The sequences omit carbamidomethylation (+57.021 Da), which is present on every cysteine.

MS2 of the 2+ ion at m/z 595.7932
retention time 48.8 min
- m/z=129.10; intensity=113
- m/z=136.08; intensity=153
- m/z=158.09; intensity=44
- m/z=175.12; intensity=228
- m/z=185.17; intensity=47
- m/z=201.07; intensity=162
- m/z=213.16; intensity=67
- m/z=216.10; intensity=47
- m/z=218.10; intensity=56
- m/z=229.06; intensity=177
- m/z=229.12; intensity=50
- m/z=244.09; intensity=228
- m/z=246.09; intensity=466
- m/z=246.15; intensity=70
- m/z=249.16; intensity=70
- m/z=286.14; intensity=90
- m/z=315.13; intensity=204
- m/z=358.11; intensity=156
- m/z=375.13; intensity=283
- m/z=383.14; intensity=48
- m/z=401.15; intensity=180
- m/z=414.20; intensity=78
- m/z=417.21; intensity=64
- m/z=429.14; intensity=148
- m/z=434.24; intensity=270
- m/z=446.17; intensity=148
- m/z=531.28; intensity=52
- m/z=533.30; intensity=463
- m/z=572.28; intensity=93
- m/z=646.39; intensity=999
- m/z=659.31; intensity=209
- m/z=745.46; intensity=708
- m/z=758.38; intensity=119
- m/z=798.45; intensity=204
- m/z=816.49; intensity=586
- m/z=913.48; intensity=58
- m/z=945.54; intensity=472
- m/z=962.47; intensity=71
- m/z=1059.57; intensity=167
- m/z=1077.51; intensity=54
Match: LDGFVSPEGNR - 0.90
PTMs: none; Molecular formula: C51H79N15O18; Explained intensity: 12%; Cleavages seen: 7 of 10; Protein: DUF469 family protein (Rmet_4349, Q1LF62); Organism: Cupriavidus metallidurans; Precursor neutral mass: 1189.572 Da; Residues the ladder does not order: P7-N10
Annotation:
175.12,y1 +R
572.28,y5
659.31,y6 +S
758.38,y7 +V
962.47,y9 +GF
1077.51,y10 +D
229.12,b2 +LD
286.14,b3 +G
158.09,y1-NH3
Further peaks fit a co-eluting peptide: MNEAVIVSTAR, 2+, precursor 595.81. Ions: b2 246.09, y2 246.15, b3 375.13, y4 434.24, b4 446.17, y5 533.30, y6 646.39, y7 745.46, y8 816.49, y9 945.54, y10 1059.57

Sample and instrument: Source organism: Cupriavidus metallidurans CH34. The sample: medium: Tris-buffered mineral salt medium with sodium gluconate. Cleavage enzyme: trypsin. Instrument = Orbitrap Exploris 480; fragmentation = HCD.